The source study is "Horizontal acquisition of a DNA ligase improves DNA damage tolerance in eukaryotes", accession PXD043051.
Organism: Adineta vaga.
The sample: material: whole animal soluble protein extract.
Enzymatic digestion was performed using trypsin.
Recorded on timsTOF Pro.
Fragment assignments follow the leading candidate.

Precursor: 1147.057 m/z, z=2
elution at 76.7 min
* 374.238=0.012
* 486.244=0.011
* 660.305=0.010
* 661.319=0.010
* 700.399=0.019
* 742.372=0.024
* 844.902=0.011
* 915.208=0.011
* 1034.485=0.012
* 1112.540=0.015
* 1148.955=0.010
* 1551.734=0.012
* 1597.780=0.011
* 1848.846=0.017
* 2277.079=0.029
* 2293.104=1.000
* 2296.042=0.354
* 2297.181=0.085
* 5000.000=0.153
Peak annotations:
1551.734 → y13
844.902 → y14(2+) +H
1848.846 → y15 +C(cam)
374.238 → b3 +LLF
742.372 → b6 +AC(cam)H
2293.104 → prec
Hits: {"LLFAC(cam)HFANEC(cam)AQLMQLAR": 0.60}